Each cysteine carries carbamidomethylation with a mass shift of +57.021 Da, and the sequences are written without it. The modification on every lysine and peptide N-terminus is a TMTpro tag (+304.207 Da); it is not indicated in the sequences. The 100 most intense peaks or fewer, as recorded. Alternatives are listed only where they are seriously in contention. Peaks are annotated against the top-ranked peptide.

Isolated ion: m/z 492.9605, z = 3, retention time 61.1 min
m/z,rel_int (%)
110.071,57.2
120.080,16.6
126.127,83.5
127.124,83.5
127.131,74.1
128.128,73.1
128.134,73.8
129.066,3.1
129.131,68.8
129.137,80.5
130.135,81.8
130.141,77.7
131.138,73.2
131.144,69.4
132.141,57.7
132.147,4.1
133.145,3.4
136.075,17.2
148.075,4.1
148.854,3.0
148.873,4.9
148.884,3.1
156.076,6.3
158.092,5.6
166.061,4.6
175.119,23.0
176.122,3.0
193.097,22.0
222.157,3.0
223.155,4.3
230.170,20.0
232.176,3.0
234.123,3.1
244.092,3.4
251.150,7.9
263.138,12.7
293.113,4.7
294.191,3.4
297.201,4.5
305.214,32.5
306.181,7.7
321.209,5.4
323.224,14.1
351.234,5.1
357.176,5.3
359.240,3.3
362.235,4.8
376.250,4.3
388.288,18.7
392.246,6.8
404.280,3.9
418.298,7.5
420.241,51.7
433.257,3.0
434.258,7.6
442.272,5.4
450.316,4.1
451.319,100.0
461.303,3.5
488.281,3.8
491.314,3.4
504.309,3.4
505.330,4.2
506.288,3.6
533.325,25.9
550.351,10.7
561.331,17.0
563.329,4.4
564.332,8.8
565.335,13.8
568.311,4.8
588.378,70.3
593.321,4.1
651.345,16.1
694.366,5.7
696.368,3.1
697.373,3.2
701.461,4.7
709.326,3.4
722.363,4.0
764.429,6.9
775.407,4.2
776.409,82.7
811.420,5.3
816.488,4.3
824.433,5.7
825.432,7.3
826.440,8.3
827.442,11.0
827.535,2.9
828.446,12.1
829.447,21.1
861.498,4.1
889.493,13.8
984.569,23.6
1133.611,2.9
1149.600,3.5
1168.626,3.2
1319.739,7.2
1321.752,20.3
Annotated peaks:
  451.319 y1 +K
  588.378 y2 +H
  701.461 y3 +L
  351.234 y3(2+)
  816.488 y4 +D
  420.241 b1 +D
  533.325 b2 +L
  776.409 b4 +QD
  889.493 b5 +L
  392.246 a1
  505.330 a2
  861.498 a5
  223.155 internal LH-CO
  244.092 internal QD
  251.150 internal LH
  357.176 internal LQD
  110.071 immonium H
  305.214 whole tag
  126.127 reporter ion
  127.124 reporter ion
  127.131 reporter ion
  128.128 reporter ion
  128.134 reporter ion
  129.131 reporter ion
  129.137 reporter ion
  130.135 reporter ion
  130.141 reporter ion
  131.138 reporter ion
  131.144 reporter ion
  132.141 reporter ion
  132.147 reporter ion
  133.145 reporter ion
Possible sequences:
- DLQDLHK, almost certain
Monoisotopic mass: 1475.8593 Da
Explained intensity: 73%
Cleavages seen: 6 of 6
Protein: Collectin-12 (Colec12, Q8K4Q8)
Position in protein: 313-319
Protein's organism: Mus musculus
Residues whose order the peaks leave open: none

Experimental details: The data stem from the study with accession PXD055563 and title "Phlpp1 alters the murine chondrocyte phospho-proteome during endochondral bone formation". organism=Mus musculus. The sample: material: chondrocytes; extract: total protein (unenriched); fraction: 02. Enzymatic digestion was performed using trypsin. The peptides were measured on Orbitrap Fusion Lumos.